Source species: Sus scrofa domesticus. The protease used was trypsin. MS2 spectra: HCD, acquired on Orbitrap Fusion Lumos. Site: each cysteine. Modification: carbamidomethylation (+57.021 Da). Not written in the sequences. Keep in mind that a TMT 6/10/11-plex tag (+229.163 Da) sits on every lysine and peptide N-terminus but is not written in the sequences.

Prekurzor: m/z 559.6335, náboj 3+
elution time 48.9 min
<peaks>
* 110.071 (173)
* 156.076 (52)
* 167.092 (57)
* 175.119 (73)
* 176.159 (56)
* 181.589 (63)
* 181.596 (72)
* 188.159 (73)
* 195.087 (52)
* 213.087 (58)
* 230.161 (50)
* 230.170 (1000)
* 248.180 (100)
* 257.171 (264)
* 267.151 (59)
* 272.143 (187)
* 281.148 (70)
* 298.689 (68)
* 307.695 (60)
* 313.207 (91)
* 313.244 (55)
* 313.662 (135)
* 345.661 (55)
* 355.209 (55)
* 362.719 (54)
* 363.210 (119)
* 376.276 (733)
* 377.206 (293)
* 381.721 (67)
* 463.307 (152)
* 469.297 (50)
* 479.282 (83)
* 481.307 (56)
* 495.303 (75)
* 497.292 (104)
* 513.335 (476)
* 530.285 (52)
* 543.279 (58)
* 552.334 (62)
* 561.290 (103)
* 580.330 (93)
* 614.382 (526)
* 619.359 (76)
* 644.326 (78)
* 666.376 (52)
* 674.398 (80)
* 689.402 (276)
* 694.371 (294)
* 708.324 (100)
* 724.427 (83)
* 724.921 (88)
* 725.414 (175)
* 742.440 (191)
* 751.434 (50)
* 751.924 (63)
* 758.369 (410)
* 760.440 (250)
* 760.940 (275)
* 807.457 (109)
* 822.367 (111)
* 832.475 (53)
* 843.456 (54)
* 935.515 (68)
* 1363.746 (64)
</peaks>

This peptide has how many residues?
Peptide length = 10 residues.

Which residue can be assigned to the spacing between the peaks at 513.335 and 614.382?
Gap: 101.047 | Match: threonine (T) | Residue mass: 101.048

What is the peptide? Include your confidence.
{"M(+15.99)PSM(+15.99)NIQTHK": "high"}

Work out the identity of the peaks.
tag ion 230.170, y1 376.276, y3 614.382, y2 513.335, b5-CH4SO 758.369, b1 377.206, y2^2 257.171, y4 742.440, y4-NH3 725.414, imm H 110.071, y4-NH3^2 363.210, b5 822.367, b3-CH4SO 497.292, b3 561.290, b4 708.324, y4-H2O 724.427, b4-CH4SO 644.326, y3-H2O^2 298.689, y3^2 307.695, b3-H2O 543.279, y4-H2O^2 362.719

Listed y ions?
y1, y2, y3 and y4.

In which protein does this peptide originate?
AHNAK nucleoprotein (AHNAK, A0ABB5UP96), residues 1696 to 1705; it is shared, with other genes numbering 10.

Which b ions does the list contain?
b1, b3, b4 and b5.